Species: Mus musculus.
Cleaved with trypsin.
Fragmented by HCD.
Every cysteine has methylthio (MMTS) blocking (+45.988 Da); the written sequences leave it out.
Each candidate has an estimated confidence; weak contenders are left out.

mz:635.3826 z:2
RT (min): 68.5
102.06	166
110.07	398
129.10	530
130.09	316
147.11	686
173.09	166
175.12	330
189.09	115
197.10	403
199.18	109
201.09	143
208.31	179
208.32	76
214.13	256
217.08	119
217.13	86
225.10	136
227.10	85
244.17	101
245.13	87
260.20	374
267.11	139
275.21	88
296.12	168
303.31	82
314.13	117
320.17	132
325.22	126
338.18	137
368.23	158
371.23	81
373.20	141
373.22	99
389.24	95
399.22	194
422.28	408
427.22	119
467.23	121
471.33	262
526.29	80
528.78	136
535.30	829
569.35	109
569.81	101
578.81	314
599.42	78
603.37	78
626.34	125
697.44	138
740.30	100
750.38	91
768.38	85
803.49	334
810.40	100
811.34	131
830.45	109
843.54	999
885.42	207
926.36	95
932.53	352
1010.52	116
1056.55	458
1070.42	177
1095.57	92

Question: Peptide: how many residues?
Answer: Peptide length = 11 residues.

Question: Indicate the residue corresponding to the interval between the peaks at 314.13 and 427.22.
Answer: Taking the difference yields 113.09, in agreement with leucine or isoleucine (L/I), residue mass 113.08.

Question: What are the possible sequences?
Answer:
1) [Gln->pyro-Glu]-QTTLPFKPVKK (0.99)

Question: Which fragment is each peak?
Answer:
- 129.10: y1-18
- 130.09: y1-17
- 147.11: y1
- 275.21: y2
- 296.12: b3-18
- 314.13: b3
- 325.22: KPV internal
- 373.22: PFK internal
- 399.22: a4
- 422.28: y7^2
- 427.22: b4
- 471.33: y4
- 569.35: PFKPV internal
- 599.42: y5
- 697.44: PFKPVK internal
- 843.54: y7
Likely co-fragmented peptide: LSHETVTIELK, 2+, precursor 635.36. Ions: y2 260.20, b3 338.18, y3 389.24, b4 467.23, y5 603.37, b7 768.38, y7 803.49, y8 932.53, b9 1010.52